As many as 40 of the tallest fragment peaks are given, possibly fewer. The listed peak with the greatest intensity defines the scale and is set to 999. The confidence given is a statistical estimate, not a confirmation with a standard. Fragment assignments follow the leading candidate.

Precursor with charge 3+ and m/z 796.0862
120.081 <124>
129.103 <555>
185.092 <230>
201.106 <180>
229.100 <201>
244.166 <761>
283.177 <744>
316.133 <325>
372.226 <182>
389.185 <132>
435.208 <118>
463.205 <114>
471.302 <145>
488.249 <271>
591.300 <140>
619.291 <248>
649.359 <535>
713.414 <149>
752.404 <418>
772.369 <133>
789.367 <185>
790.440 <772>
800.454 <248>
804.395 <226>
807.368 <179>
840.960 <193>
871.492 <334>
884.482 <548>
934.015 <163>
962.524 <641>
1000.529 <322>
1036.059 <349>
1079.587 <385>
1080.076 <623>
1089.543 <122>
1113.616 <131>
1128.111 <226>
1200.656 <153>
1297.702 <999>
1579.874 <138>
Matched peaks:
244.166  y_2 +PK
372.226  y_4 +GA
471.302  y_5 +V
713.414  y_7 +LE
800.454  y_8 +S
871.492  y_9 +A
1000.529  y_10 +E
1113.616  y_11 +L
1200.656  y_12 +S
1297.702  y_13 +P
649.359  y_13^2
1579.874  y_16 +PGK
790.440  y_16^2
840.960  y_17^2 +T
884.482  y_18^2 +S
934.015  y_19^2 +V
962.524  y_20^2 +G
1036.059  y_21^2 +F
1079.587  y_22^2 +S
1128.111  y_23^2 +P
752.404  y_23^3
229.100  b_2 +MP
316.133  b_3 +S
463.205  b_4 +F
619.291  b_6 +GV
807.368  b_8 +ST
1089.543  b_11 +PGK
129.103  y_1-H2O
789.367  b_8-H2O
201.106  a_2
435.208  a_4
591.300  a_6
185.092  int(PS)
283.177  int(PGK)
389.185  int(PSFG)
488.249  int(PSFGV)
120.081  Imm-F
Rank 1: MPSFGVSTPGKPSLEASLEVGAPK (0.75); else none of these (0.25)
Observed mass: 2385.237 Da

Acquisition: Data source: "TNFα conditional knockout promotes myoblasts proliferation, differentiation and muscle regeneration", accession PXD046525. Sample from Mus musculus. Experimental condition: material: primary myoblasts; genotype: floxed control (Tnf flox); time: 2 days differentiation; extract: nuclear protein fraction. Proteins were proteolysed with trypsin. Precursors were fragmented using HCD; instrument: Orbitrap Exploris 480.